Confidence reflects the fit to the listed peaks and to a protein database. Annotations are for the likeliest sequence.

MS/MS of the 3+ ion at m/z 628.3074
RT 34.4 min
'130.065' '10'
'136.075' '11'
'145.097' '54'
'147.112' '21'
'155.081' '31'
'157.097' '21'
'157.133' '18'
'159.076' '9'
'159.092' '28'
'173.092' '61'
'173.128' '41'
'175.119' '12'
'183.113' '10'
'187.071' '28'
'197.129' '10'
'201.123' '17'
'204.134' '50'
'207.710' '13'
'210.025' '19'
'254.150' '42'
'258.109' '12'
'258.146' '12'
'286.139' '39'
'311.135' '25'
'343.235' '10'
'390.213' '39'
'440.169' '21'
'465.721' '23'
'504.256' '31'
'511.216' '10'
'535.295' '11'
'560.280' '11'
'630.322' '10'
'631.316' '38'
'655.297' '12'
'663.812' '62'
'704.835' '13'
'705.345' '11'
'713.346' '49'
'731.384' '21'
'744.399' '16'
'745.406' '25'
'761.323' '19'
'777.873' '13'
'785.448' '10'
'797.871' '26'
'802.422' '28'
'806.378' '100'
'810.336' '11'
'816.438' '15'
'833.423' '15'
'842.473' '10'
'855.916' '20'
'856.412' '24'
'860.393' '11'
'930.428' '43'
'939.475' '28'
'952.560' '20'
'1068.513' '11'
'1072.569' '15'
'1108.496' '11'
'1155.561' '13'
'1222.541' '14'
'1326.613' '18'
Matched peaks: {"145.097": "a2+", "147.112": "y1+", "155.081": "b2-H2O+", "157.097": "int VG", "159.076": "int GE-CO", "159.092": "imm W", "173.092": "b2+", "173.128": "int TV-CO", "183.113": "int TV-H2O", "187.071": "int GE", "201.123": "int TV", "204.134": "y2+", "254.150": "b3-H2O+", "258.146": "int TVG", "286.139": "int VGE", "390.213": "y3+", "504.256": "y4+", "655.297": "y12-NH3++", "663.812": "y12++", "704.835": "y13-NH3++", "713.346": "y13++", "731.384": "y6+", "777.873": "y14++", "797.871": "y15-NH3++", "802.422": "y7+", "806.378": "y15++", "855.916": "y16++", "856.412": "y16++ 13C", "860.393": "b17-NH3++", "939.475": "y8+", "1068.513": "y9+", "1155.561": "y10+", "1326.613": "y12+"}
Proposed peptide: ATVGEVGNSEHANINWGK (99%)
PTMs: none
Theoretical neutral mass: 1881.8969 Da
Precursor error: +1.8 ppm
Explained intensity: 66%
Backbone bonds with an ion: 14 of 17
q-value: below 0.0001
Source protein: Large ribosomal subunit protein uL2 (rplB, A0A9R0NRE5)
Position in protein: 191-208

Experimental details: The sample analysed here came from Amycolatopsis mediterranei S699. Experimental condition: material: cells. Digestion was done with trypsin. Spectra from Q Exactive.